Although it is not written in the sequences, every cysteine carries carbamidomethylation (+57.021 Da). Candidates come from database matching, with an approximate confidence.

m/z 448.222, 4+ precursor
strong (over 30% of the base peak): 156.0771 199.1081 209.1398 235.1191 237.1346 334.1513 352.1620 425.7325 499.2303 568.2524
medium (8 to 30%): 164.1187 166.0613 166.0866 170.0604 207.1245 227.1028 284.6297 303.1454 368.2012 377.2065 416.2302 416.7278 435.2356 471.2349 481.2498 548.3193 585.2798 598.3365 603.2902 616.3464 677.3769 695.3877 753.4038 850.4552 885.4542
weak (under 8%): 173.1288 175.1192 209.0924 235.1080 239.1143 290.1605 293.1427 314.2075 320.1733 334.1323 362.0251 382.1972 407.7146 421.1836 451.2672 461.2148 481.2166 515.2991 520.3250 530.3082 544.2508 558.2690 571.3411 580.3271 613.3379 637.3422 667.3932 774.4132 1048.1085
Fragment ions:
156.0771	y1
199.1081	internal PE-CO
207.1245	internal PH-CO
209.0924	internal PE-H2O
209.1398	a2
227.1028	internal PE
235.1080	internal FS
235.1191	internal PH
237.1346	b2
239.1143	internal HT
284.6297	b5-H2O++
303.1454	y2
314.2075	internal TVL
334.1513	b3-H2O
352.1620	b3
368.2012	y6-H2O++
377.2065	y6++
416.2302	y3
416.7278	y7-H2O++
425.7325	y7++
435.2356	internal PHTV
451.2672	internal HTVL
461.2148	internal PEPH
471.2349	a4
481.2166	b4-H2O
481.2498	y8-H2O++
499.2303	b4
515.2991	y4
548.3193	internal PHTVL
568.2524	b5-H2O
598.3365	y5-H2O
616.3464	y5
695.3877	internal PHTVLF
753.4038	y6
850.4552	y7
Proposed sequence: HVDFSQPEPHTVLFH
Confidence: high
Theoretical neutral mass: 1788.8584 Da
Cleavages seen: 10 of 14
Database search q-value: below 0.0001
Source protein: Semaphorin-7A (Sema7a, Q9QUR8)
Position in protein: 63-77
Organism: Mus musculus
Precursor neutral mass: 1788.859 Da
Order not fixed by the main ion series: H1-V2, S5-E8

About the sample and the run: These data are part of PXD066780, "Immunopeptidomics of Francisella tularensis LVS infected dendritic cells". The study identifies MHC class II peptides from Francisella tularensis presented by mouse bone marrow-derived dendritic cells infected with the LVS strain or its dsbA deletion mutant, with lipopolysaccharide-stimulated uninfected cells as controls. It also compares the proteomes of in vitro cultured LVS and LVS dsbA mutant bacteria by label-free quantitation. The peptides under study were measured in the absence of a protease digestion step. Acquired on Q Exactive.